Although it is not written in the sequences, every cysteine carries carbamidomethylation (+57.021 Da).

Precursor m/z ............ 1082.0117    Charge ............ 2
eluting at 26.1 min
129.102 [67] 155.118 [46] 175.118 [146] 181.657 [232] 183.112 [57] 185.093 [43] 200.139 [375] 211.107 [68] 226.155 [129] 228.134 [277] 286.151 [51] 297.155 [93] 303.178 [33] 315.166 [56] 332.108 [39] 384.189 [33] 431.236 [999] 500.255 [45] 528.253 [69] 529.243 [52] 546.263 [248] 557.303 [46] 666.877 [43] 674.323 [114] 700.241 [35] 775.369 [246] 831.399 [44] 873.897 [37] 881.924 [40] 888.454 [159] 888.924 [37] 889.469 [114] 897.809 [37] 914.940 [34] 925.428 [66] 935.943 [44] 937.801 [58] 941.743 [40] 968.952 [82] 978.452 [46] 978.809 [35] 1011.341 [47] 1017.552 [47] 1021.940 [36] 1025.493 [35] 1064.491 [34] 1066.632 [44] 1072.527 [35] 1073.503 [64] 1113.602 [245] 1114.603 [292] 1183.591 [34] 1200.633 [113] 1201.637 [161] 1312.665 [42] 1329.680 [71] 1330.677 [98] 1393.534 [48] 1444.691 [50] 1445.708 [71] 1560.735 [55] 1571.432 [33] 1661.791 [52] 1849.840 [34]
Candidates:
* NLSSTTDDESPKLTQN(+0.98)GAQR | 99%
Modifications: deamidation on N16
Chemical formula: C86H143N27O38
Precursor mass error: +0.1 ppm
Explained intensity: 68%
Backbone bonds with an ion: 13 of 19
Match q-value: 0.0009
Protein: Ladinin-1 (Lad1, P57016)
Location: 36-55
Species: Mus musculus
Precursor neutral mass: 2162.009 Da
Residues the ladder does not order: N1-L2, S4-D7, P11-K12, G17-A18
Fragment assignments: y1+ = 175.12, y2+ = 303.18, y4+ = 431.24, y5+ = 546.26, y6+ = 674.32, y7+ = 775.37, y8+ = 888.45, y10+ = 1113.60, y10++ = 557.30, y11+ = 1200.63, y12+ = 1329.68, y13+ = 1444.69, b2+ = 228.13, b3+ = 315.17, y2-NH3+ = 286.15, b2-NH3+ = 211.11, b3-H2O+ = 297.16, b4-H2O+ = 384.19, a2+ = 200.14, parent-NH3++ = 1073.50, internal SP = 185.09, internal PK = 226.16, internal TDD = 332.11, y10+ isotope = 1114.60, y11+ isotope = 1201.64, y12+ isotope = 1330.68

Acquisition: The sample is from Mus musculus. Sample details: material: keratinocytes; genotype: Cre-inducible TurboID-MAP3K1 transgenic. Peptides were generated by digestion with trypsin. MS/MS on Orbitrap Eclipse, fragmentation by HCD.